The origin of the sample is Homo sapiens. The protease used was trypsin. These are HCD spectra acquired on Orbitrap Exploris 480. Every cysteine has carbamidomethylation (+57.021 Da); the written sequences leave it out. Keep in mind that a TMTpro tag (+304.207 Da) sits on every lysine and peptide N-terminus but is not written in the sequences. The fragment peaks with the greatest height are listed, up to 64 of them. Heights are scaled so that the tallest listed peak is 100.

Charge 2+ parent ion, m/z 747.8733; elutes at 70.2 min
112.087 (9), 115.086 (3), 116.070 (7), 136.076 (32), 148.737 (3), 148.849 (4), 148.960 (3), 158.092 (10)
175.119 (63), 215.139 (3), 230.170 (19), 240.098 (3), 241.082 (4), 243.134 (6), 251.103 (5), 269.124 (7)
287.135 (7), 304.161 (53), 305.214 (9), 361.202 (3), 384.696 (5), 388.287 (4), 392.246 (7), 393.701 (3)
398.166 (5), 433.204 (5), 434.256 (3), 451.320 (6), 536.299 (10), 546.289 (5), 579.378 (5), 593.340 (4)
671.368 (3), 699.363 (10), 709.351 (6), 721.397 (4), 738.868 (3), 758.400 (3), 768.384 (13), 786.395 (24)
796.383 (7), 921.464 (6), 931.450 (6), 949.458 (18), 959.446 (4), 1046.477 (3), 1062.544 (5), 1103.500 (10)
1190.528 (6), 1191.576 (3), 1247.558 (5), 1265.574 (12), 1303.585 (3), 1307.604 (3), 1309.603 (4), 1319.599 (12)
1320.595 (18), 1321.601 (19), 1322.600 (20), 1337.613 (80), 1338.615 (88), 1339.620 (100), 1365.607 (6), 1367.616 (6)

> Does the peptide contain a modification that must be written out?
No, nothing to report.

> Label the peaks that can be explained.
y1 +R (175.119), y2 +E (304.161), y3 +E (433.204), y4 +L (546.289), y5 +Y (709.351), y6 +S (796.383), y7 +Y (959.446), y8 +S (1046.477), y9 +G (1103.500), b1 +S (392.246), b3 +GS (536.299), b4 +Y (699.363), b5 +S (786.395), b6 +Y (949.458), b7 +L (1062.544), b8 +E (1191.576), y1-NH3 (158.092), y2-NH3 (287.135), b5-H2O (768.384), b6-H2O (931.450), a4 (671.368), a5 (758.400), a6 (921.464), p-H2O^2+ (738.868), immonium R-NH3 (112.087), immonium Y (136.076), tag ion (305.214)

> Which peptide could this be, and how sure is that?
SGSYSYLEER (prob. 0.99)

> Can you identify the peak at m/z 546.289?
The ion y4 accounts for m/z 546.289: the last 4 residues (LEER), charge 1+.